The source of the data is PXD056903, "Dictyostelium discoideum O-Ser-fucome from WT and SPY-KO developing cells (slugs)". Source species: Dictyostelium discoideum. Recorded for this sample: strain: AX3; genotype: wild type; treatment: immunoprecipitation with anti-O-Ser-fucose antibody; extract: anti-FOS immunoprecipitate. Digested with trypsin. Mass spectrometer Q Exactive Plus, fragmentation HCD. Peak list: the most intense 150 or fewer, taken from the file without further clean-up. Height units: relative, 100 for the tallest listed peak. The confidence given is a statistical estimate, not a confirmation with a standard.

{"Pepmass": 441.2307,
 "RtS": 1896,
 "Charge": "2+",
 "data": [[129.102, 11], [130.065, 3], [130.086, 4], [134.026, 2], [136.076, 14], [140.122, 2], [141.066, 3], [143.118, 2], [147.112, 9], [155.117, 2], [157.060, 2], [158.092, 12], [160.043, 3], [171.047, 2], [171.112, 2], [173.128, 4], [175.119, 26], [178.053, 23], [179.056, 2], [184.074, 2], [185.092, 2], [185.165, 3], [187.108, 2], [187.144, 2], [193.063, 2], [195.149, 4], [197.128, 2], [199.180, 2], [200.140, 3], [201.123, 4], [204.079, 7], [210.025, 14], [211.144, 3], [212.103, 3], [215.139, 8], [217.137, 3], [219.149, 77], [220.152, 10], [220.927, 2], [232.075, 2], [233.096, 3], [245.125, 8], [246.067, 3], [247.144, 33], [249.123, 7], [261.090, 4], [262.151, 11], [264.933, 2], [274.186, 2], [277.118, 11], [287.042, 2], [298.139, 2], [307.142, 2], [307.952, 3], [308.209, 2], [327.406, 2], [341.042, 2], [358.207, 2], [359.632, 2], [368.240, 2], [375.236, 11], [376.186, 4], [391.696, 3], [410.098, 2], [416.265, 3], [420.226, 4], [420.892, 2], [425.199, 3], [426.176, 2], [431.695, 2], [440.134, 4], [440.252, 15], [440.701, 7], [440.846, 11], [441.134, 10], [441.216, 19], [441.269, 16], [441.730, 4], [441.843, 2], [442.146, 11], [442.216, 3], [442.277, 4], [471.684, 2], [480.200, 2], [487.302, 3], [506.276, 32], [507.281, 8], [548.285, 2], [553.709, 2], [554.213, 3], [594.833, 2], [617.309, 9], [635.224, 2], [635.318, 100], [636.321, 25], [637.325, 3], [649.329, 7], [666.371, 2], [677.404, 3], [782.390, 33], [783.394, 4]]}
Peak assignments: 635.318 y5, 219.149 a2, 782.390 y6, 247.144 b2, 506.276 y4, 175.119 y1, 636.321 y5 iso1, 158.092 y1-17, 277.118 FE internal, 262.151 y2, 375.236 y3, 220.152 a2 iso1, 617.309 y5-18, 245.125 y2-17, 507.281 y4 iso1, 249.123 FE-28 internal, 376.186 b3, 201.123 LS internal, 783.394 y6 iso1, 261.090 EM internal, 173.128 LS-28 internal, 637.325 y5 iso2, 233.096 EM-28 internal, 391.696 y6(2+), 358.207 y3-17
Sequence: VFEMLSR
Est. probability: 0.99
Formula: C39H64N10O11S | Precursor mass error: -0.9 ppm | Matched intensity: 58% | Cleavages seen: 6 of 6 | Source protein: RNA helicase (ifdA, P90529) | Location: 153-159 | Species: Dictyostelium discoideum | Residues the ladder does not order: none